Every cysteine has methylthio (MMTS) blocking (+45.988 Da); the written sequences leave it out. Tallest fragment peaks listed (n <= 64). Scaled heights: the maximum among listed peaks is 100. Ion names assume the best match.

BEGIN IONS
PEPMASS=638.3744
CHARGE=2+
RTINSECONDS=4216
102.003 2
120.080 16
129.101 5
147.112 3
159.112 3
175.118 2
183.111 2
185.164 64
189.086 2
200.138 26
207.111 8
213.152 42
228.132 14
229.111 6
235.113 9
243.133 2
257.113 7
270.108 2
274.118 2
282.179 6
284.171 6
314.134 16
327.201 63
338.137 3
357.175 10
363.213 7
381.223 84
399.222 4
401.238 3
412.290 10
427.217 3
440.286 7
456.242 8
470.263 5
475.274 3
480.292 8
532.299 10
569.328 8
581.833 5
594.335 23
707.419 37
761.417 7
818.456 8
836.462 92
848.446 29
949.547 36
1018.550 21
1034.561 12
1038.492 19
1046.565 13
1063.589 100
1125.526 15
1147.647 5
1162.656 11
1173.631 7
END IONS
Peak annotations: y(1)-H2O+ (129.101), y(1)+ (147.112), a(2)+ (185.164), NI-CO internal (200.138), NI internal (228.132), IE internal (243.133), y(2)+ (284.171), b(3)+ (327.201), NIE internal (357.175), y(3)-H2O+ (363.213), y(3)+ (381.223), a(4)+ (412.290), b(4)+ (440.286), VNIE internal (456.242), NIEI internal (470.263), y(8)++ (475.274), y(4)+ (480.292), y(9)++ (532.299), b(5)+ (569.328), y(10)++ (581.833), y(5)+ (594.335), y(6)+ (707.419), y(7)-H2O+ (818.456), y(7)+ (836.462), y(8)+ (949.547), y(9)-NH3+ (1046.565), y(9)+ (1063.589), y(10)+ (1162.656)
Call: IVNIEINVPHK 0.99
PTMs: none | Formula: C58H98N16O16 | Intensity explained: 73% | Cleavages seen: 10 of 10 | Order taken from the database: none

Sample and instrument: The proteins underwent trypsin digestion. The mass spectrometer used for acquisition was LTQ Orbitrap Elite.